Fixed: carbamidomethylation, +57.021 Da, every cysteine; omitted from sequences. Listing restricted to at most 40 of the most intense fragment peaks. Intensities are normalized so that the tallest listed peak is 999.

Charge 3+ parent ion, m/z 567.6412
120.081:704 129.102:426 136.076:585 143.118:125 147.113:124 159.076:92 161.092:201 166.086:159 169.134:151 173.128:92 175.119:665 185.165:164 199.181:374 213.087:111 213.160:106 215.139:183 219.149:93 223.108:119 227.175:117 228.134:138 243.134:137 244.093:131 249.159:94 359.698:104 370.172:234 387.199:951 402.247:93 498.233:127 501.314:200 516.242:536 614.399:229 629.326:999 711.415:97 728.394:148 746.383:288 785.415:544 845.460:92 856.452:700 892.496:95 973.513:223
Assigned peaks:
* 120.081 = Imm-F
* 175.119 = y1
* 185.165 = VL-CO internal
* 213.087 = PD internal
* 213.160 = VL internal
* 215.139 = LE-CO internal
* 228.134 = VAG internal
* 243.134 = LE internal
* 244.093 = NE internal
* 370.172 = y3-NH3
* 387.199 = y3
* 498.233 = y4-H2O
* 516.242 = y4
* 629.326 = y5
* 728.394 = y6
* 746.383 = b6
* 785.415 = y7
* 845.460 = b7
* 856.452 = y8
* 973.513 = b9
Call: IKNENFVAGVLEPDR
Reliability: secure
Close rivals: nothing close
PTMs: none; Molecular formula: C75H121N21O24; Precursor error: +7.3 ppm; Matched intensity: 67%; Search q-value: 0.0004; Species: Thermoclostridium stercorarium; Neutral mass: 1699.902 Da

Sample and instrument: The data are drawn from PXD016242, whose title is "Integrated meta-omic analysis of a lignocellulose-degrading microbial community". Experimental condition: organism: SEM1b microbial consortium (Ruminiclostridium thermocellum, Coprothermobacter proteolyticus, Methanothermobacter thermautotrophicus and others); material: cells from culture; medium: spruce cellulose medium; time: 38 h. The protease used was trypsin. The instrument was Q Exactive, and the fragmentation method was HCD.